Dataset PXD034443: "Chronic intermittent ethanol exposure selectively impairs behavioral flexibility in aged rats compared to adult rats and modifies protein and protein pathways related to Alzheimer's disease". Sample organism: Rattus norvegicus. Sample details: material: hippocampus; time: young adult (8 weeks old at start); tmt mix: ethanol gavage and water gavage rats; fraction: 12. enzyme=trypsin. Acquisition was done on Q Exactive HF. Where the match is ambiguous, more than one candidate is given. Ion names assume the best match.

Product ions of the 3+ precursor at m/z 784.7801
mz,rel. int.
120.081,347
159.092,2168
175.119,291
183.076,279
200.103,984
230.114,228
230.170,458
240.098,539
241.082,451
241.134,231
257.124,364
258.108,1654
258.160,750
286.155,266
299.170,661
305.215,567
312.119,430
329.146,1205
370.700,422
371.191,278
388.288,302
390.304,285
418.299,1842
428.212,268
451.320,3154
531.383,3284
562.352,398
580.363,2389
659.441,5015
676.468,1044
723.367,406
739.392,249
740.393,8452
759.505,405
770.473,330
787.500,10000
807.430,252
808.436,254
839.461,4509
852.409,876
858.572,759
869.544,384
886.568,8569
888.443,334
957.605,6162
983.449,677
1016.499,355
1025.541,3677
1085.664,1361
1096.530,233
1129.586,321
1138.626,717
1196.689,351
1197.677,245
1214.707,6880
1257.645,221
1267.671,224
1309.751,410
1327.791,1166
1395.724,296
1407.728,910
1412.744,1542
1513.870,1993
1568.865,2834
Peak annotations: 159.092 (imm. W), 200.103 (int AQ), 230.114 (int QE-CO), 240.098 (int QE-H2O), 257.124 (int QQ), 258.108 (int QE), 258.160 (int WV-CO), 286.155 (int WV), 299.170 (int QVA), 305.215 (cleaved tag), 329.146 (int AQE), 370.700 (y3²⁺), 371.191 (int QEI), 390.304 (a1), 418.299 (b1), 428.212 (int VAQE), 451.320 (y1), 531.383 (b2), 562.352 (y2-H2O), 580.363 (y2), 659.441 (b3), 723.367 (y3-NH3), 740.393 (y3), 759.505 (a4), 770.473 (b4-NH3), 787.500 (b4), 839.461 (y4), 858.572 (a5), 869.544 (b5-NH3), 886.568 (b5), 957.605 (b6), 1025.541 (y5), 1085.664 (b7), 1138.626 (y6), 1196.689 (b8-H2O), 1197.677 (b8-NH3), 1214.707 (b8), 1267.671 (y7), 1327.791 (b9), 1395.724 (y8), 1513.870 (b10)
Possible peptides:
#1 [TMTpro]-LIQQVAQEIWVC[Carbamidomethyl]EK[TMTpro] - very strong
Modifications: a TMTpro tag on the N-terminus, carbamidomethylation on C12 and a TMTpro tag on K14
Calculated monoisotopic mass: 2351.3168 Da
Share of listed intensity explained: 86%
Bond coverage: 13 of 13
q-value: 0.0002
Precursor neutral mass: 2351.318 Da
Residues the ladder does not order: none